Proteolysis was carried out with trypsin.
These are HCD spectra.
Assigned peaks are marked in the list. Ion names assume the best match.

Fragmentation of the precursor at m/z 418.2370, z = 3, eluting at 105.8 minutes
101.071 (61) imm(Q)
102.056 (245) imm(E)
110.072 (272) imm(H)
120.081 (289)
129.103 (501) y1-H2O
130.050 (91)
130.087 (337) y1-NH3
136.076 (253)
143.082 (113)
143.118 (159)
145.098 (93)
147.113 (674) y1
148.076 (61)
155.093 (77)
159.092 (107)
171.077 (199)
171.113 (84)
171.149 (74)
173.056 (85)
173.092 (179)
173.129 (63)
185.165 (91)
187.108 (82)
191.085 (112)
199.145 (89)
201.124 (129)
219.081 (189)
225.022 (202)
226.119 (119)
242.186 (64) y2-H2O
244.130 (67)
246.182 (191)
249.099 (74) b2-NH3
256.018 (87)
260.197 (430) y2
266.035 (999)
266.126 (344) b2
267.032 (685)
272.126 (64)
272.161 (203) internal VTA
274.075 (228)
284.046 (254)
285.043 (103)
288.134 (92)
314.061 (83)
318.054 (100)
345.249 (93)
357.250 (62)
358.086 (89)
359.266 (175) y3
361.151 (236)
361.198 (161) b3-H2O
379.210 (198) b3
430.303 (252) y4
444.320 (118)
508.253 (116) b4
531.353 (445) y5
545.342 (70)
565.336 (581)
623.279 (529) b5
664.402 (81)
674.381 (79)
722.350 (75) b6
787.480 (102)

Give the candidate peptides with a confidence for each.
HQLEDVTAVLK 99%

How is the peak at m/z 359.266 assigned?
Peak at m/z 359.266, assigned y3: the last 3 residues (VLK), charge 1+.

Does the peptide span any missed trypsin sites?
Zero.

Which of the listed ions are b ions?
b2, b3, b4, b5 and b6.

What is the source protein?
Arf-GAP with Rho-GAP domain, ANK repeat and PH domain-containing protein 2 (ARAP2, Q8WZ64), residues 1180 to 1190.